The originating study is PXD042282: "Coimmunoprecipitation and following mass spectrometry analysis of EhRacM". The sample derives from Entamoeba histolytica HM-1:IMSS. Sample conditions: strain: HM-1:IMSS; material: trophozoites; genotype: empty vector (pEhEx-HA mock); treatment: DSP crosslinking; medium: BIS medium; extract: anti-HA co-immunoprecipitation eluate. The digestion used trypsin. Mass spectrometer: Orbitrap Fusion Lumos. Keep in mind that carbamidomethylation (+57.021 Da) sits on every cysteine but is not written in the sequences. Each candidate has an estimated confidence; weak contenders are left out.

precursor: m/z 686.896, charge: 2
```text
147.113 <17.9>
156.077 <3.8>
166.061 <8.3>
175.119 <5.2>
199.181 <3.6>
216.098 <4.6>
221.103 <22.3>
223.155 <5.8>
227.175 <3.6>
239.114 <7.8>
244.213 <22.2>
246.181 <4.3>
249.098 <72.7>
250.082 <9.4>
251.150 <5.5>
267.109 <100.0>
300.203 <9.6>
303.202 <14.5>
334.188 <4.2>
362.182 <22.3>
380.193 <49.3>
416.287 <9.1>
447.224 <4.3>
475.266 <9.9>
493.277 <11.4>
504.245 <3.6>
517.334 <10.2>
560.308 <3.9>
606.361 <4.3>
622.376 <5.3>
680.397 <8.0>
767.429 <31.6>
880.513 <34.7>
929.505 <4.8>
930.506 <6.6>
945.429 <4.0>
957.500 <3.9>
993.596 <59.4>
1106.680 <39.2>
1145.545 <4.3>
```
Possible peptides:
  EHILLSYTLGVK (0.99)
Modifications: none
Formula: C64H105N15O18
Monoisotopic mass: 1371.7762 Da
Intensity explained: 82%
Bond coverage: 11 of 11
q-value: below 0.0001
Precursor neutral mass: 1371.777 Da
Peak annotations: 147.113 y1+ | 199.181 int IL-CO | 223.155 int HI-CO | 227.175 int IL | 239.114 a2+ | 246.181 y2+ | 249.098 b2-H2O+ | 251.150 int HI | 267.109 b2+ | 303.202 y3+ | 362.182 b3-H2O+ | 380.193 b3+ | 416.287 y4+ | 475.266 b4-H2O+ | 493.277 b4+ | 517.334 y5+ | 606.361 b5+ | 622.376 y11++ | 680.397 y6+ | 767.429 y7+ | 880.513 y8+ | 929.505 a8+ | 957.500 b8+ | 993.596 y9+ | 1106.680 y10+